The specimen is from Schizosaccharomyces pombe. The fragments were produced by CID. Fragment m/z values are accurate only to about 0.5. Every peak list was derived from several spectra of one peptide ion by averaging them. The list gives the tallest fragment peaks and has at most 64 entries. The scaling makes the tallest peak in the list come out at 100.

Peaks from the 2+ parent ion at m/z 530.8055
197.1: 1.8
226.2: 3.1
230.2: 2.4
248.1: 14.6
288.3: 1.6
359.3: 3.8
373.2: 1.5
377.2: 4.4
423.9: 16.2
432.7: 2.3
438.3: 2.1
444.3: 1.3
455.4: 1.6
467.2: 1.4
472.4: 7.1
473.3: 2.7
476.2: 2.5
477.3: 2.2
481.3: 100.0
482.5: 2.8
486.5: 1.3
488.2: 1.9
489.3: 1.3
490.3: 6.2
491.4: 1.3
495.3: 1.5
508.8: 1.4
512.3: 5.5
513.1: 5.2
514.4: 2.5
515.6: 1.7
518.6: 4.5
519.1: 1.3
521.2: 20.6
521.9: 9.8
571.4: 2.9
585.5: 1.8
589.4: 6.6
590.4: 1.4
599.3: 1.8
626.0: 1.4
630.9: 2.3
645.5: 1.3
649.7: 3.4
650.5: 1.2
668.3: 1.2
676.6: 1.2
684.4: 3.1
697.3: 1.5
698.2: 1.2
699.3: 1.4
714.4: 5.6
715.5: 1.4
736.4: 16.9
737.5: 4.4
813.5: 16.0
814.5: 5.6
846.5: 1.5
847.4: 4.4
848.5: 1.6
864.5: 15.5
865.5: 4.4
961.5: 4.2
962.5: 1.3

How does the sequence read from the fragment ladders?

Precursor (2+) at m/z 530.8055: neutral mass 1059.596 Da.

y fragments, read from the C-terminus, starting with one water and one proton (19.018):
y2 248.1: +229.1 = possibly D + N, or K/Q + T (order not shown)
y3 377.2: +129.1 = E
y4 490.3: +113.1 = L/I
y5 589.4: +99.1 = V
y6 736.4: +147.0 = F
y7 864.5: +128.1 = K/Q
y8 961.5: +97.0 = P
From the last y ion up to MH+: 99.1 = V

b series, reading in from the N-terminus, initial value a proton (1.007):
b ion 684.4: +683.4 = a stretch of undetermined residues
b ion 813.5: +129.1 = E
From the end of the b ladder to the whole peptide (MH+, less water): 229.1 = possibly D + N, or K/Q + T (order not shown)

Sequence with mass gaps: VP(K/Q)FVLE{229.1}. Mass does not tell L from I, so L stands for either.

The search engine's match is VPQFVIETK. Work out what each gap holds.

TK weighs 229.143, for the gap of 229.1.
The whole peptide comes to 1059.596 Da, against 1059.596 measured.

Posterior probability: 99%
Annotation: 248.1 y2; 377.2 y3; 490.3 y4; 589.4 y5; 736.4 y6; 864.5 y7; 432.7 y7++; 961.5 y8; 481.3 y8++; 684.4 b6; 813.5 b7; 230.2 y2-H2O; 847.4 y7-NH3; 423.9 y7-H2O++; 521.9 precursor-H2O++; 491.4 y4 M+1; 590.4 y5 M+1; 737.5 y6 M+1; 814.5 b7 M+1; 848.5 y7-NH3 M+1; 865.5 y7 M+1; 962.5 y8 M+1